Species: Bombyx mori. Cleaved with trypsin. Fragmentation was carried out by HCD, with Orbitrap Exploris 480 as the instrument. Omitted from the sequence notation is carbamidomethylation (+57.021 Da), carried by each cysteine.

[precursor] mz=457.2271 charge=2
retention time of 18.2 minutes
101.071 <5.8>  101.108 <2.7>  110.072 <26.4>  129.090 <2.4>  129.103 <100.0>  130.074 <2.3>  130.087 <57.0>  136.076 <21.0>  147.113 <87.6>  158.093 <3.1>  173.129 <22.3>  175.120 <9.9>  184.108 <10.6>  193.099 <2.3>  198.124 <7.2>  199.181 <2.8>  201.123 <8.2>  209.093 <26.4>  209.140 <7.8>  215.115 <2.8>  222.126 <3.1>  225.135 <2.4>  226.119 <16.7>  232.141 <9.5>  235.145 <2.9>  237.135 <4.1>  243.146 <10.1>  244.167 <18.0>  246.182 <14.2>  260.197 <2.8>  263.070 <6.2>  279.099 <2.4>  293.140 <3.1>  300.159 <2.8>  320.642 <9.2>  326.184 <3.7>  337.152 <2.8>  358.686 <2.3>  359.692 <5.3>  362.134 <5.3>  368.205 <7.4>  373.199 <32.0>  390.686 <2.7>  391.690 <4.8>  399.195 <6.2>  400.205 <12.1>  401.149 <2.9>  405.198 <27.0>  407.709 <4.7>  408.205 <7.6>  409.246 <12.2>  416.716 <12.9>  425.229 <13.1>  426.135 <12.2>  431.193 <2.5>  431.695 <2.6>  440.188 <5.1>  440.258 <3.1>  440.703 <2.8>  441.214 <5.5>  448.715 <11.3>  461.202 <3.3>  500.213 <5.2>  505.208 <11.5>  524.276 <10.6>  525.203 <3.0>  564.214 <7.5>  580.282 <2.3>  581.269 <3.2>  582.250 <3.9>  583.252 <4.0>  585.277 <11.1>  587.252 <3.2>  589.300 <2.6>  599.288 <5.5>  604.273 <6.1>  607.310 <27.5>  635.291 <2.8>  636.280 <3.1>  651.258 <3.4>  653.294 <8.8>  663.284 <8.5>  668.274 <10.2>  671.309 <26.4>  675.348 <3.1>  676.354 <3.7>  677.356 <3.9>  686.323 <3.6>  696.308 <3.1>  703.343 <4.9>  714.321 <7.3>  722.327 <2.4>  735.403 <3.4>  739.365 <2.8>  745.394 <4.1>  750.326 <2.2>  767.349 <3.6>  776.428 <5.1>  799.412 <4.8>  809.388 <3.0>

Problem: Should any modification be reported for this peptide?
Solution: Modified: yes (oxidation on M3).

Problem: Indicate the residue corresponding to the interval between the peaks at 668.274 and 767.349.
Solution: A difference of 99.075 is observed; it matches valine (V), residue mass 99.068.

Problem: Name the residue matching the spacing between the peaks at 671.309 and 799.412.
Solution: That is a gap of 128.103, so it matches lysine (K) (residue mass 128.095).

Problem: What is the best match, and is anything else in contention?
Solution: NKM(+15.99)DYVK (firm, 99%)

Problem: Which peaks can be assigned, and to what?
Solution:
y1 147.11
y2 246.18
y3 409.25
y4 524.28
y5 671.31
y6 799.41
y6^2 400.21
b2 243.15
b4 505.21
b5 668.27
b6 767.35
y1-18 129.10
y1-17 130.09
y5-64 607.31
y5-18 653.29
y6-64 735.40
y6-64^2 368.21
y6-17^2 391.69
b2-18 225.14
b2-17 226.12
b3-64 326.18
b4-64 441.21
b5-64 604.27
b6-64 703.34
precursor-64^2 425.23
precursor-17^2 448.72
internal-M(+15.99)DY 426.14
internal-M(+15.99)DYV 525.20
immonium K 101.11
immonium Y 136.08